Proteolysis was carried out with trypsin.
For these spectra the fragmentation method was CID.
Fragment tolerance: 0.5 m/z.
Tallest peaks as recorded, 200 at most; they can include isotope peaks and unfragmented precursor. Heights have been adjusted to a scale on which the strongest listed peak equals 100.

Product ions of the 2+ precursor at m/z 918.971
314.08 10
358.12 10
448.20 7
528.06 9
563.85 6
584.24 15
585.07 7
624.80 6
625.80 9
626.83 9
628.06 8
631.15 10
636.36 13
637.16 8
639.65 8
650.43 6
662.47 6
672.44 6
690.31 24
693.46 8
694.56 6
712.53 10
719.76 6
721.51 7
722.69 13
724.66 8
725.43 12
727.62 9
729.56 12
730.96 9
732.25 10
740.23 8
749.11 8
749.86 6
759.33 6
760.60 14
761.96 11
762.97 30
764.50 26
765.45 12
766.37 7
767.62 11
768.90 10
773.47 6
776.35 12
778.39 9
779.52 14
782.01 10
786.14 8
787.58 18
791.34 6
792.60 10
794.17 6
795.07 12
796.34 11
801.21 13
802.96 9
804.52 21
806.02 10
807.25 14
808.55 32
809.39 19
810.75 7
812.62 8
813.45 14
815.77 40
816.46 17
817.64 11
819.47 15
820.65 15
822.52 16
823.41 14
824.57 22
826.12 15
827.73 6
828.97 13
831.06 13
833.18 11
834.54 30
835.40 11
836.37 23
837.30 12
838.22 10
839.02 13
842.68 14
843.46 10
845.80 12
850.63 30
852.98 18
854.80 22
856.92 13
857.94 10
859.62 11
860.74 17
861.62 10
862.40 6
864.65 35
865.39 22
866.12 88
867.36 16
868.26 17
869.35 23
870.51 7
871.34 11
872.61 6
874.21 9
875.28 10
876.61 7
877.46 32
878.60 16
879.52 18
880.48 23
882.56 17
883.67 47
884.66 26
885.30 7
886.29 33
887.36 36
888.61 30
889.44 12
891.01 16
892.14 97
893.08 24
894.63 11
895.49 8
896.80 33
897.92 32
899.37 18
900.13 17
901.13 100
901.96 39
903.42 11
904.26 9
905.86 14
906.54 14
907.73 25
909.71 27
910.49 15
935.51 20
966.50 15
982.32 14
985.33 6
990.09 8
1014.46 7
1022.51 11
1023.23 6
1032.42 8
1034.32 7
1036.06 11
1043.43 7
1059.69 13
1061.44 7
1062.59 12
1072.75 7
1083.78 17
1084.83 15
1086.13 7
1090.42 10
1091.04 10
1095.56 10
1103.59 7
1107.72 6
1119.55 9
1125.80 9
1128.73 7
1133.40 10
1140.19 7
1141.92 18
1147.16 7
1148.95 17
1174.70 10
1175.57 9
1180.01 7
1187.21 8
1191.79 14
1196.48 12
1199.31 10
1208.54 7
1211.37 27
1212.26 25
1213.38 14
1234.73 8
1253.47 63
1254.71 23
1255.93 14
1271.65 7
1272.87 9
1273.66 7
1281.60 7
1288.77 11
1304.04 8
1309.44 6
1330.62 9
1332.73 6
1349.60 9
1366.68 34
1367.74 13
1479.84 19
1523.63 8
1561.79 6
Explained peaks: 690.31 is y6; 966.50 is y8; 1095.56 is y9; 1196.48 is y10; 1253.47 is y11; 1366.68 is y12; 1479.84 is y13; 358.12 is b3; 584.24 is b5; 871.34 is b8; 1034.32 is b9; 1234.73 is b11; 1349.60 is b12; 1561.79 is b14; 672.44 is y6-H2O; 585.07 is b5 isotope; 1367.74 is y12 isotope
Proposed peptide: YGHIIGTEYLSDLVEK
Posterior probability: 90%
Close rivals: n/a
Modifications: none
Residues whose order the peaks leave open: Y1-H3, L13-V14, E15-K16